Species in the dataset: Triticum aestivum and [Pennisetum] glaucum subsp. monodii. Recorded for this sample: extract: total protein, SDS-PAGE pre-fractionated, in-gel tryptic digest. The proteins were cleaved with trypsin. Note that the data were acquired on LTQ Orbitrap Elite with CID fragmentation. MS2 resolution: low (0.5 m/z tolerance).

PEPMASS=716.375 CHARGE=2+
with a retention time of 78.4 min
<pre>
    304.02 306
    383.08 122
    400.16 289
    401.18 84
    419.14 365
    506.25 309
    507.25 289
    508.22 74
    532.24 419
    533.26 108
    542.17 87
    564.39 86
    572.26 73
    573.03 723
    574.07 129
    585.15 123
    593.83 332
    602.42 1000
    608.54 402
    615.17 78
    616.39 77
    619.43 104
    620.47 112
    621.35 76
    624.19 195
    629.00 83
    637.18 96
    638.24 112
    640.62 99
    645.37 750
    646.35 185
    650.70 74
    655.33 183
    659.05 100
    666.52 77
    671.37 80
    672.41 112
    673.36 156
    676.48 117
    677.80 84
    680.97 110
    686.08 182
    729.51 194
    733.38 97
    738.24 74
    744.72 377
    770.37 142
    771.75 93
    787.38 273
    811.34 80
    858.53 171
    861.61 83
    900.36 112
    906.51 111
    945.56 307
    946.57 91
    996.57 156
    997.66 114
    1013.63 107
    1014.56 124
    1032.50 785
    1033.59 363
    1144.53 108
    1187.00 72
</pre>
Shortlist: {"DIK[+43.0058]SSNVLLDER": "90%"}
Chemical formula: C59H102N18O23
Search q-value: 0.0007
Observed mass: 1430.735 Da
Explained peaks:
304.02  y2
419.14  y3
532.24  y4
645.37  y5
858.53  y7
945.56  y8
1032.50  y9
602.42  y10^2
659.05  y11^2
400.16  b3
787.38  b7
900.36  b8
1013.63  b9
383.08  b3-NH3
671.37  b6-NH3
770.37  b7-NH3
996.57  b9-NH3
533.26  y4 M+1
646.35  y5 M+1
946.57  y8 M+1
997.66  b9-NH3 M+1
1033.59  y9 M+1